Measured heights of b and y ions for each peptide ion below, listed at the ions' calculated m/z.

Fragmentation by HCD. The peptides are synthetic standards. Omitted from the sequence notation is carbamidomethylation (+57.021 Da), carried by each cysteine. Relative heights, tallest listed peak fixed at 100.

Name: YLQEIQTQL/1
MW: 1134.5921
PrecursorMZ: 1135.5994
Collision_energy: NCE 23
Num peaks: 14
260.160 5 y2
277.155 2 b2
361.208 9 y3
405.213 13 b3
489.267 52 y4
534.256 62 b4
602.351 25 y5
647.340 100 b5
731.393 11 y6
775.398 94 b6
859.452 27 y7
876.446 93 b7
972.536 2 y8
1004.505 100 b8

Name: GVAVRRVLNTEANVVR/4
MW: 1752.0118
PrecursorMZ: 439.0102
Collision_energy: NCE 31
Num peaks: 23
157.097 12 b2
175.119 49 y1
187.132 4 y3^2
228.134 4 b3
242.156 1 b5^2
244.153 1 y4^2
274.187 81 y2
320.206 2 b6^2
356.221 3 b10^3
369.740 2 b7^2
373.256 48 y3
426.282 6 b8^2
483.304 62 b5
487.299 59 y4
509.302 10 y13^3
526.974 3 b15^3
532.981 36 y14^3
533.828 73 b10^2
558.336 47 y5
598.349 100 b11^2
633.867 31 b12^2
687.378 2 y6
690.889 41 b13^2

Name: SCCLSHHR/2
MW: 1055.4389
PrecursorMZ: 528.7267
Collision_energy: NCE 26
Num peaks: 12
175.119 72 y1
248.070 48 b2
312.178 58 y2
405.195 40 y6^2
408.101 39 b3
449.237 46 y3
485.211 52 y7^2
536.269 80 y4
649.353 53 y5
745.276 14 b6
809.384 100 y6
882.335 29 b7

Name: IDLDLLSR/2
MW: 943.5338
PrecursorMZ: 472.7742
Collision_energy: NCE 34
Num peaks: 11
175.119 13 y1
229.118 53 b2
262.151 13 y2
342.202 9 b3
375.235 22 y3
457.229 9 b4
488.319 73 y4
570.313 2 b5
603.346 65 y5
716.430 89 y6
831.457 100 y7